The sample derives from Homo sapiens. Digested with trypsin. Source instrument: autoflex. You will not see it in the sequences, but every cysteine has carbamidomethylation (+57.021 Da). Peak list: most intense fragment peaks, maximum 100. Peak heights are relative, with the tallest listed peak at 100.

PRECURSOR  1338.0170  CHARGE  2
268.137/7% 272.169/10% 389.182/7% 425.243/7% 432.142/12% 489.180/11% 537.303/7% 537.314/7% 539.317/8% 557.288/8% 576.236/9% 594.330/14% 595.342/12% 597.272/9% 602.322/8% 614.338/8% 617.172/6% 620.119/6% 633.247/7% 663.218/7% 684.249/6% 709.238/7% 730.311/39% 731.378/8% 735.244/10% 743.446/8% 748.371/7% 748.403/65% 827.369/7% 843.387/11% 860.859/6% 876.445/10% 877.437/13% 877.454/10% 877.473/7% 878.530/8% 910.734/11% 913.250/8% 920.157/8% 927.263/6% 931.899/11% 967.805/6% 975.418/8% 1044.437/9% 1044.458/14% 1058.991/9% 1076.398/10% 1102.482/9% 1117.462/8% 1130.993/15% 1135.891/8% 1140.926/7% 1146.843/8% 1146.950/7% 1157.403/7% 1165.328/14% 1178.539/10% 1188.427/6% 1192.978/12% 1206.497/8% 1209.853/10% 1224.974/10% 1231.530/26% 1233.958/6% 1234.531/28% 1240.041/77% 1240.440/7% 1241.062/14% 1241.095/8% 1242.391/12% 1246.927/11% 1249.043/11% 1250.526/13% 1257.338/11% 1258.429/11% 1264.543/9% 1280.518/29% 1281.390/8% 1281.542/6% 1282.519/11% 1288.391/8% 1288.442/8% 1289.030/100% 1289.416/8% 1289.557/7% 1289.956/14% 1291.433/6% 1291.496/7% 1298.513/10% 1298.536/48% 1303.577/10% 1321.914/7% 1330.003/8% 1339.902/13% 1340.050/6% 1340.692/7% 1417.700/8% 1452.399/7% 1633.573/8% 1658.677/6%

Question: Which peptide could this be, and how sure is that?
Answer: [-17.0265]-QRPSYDIFEDS[+79.9663]DDS[+79.9663]EPGGPPAPR
Conf.: 0.99
Runners-up: none found

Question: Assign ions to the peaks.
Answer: 1289.030 is prec-H3PO4++ | 748.403 is y8 | 730.311 is b6 | 1234.531 is b10 | 594.330 is y6 | 1044.458 is y10 | 1282.519 is y22++ | 843.387 is b7 | 877.454 is y9 | 272.169 is y2 | 1303.577 is b11-H3PO4 | 1102.482 is b9-NH3 | 597.272 is b5-H2O | 731.378 is y8-NH3 | 268.137 is b2 | 537.314 is y5

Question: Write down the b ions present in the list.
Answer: b2, b6, b7 and b10.

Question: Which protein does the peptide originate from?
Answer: Histone-lysine N-methyltransferase 2B (KMT2B, Q9UMN6), residues 1082 to 1104.